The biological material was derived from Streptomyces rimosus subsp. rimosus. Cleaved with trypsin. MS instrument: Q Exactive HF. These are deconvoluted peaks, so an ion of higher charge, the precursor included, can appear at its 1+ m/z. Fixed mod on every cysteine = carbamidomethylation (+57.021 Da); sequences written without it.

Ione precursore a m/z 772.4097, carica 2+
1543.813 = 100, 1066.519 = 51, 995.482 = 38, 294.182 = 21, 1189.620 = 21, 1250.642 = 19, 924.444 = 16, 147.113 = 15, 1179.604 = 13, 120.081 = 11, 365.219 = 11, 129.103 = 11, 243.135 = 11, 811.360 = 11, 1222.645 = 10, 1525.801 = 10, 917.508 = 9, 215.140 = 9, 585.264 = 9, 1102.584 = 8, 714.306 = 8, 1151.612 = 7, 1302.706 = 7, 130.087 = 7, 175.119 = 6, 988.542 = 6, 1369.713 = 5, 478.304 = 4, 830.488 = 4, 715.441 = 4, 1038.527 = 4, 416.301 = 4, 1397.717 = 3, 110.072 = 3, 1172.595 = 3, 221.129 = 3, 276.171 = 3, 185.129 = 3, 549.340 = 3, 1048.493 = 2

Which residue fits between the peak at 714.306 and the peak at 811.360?
The gap comes to 97.054. The residue that fits is proline (P), residue mass 97.053.

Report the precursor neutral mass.
1542.805 Da, where the mass equals 2 times (m/z − 1.00728).

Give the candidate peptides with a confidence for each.
  RPSEDEPLAALAFK, firm

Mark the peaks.
mz,ion
120.08,immonium F
129.10,y(1)-18
130.09,y(1)-17
147.11,y(1)
185.13,internal-LA
276.17,y(2)-18
294.18,y(2)
365.22,y(3)
478.30,y(4)
549.34,y(5)
585.26,b(5)
714.31,b(6)
811.36,b(7)
924.44,b(8)
995.48,b(9)
1038.53,a(10)
1066.52,b(10)
1151.61,a(11)
1179.60,b(11)
1222.65,a(12)
1250.64,b(12)
1369.71,y(13)-18
1397.72,b(13)
1543.81,precursor

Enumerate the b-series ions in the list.
b5, b6, b7, b8, b9, b10, b11, b12 and b13.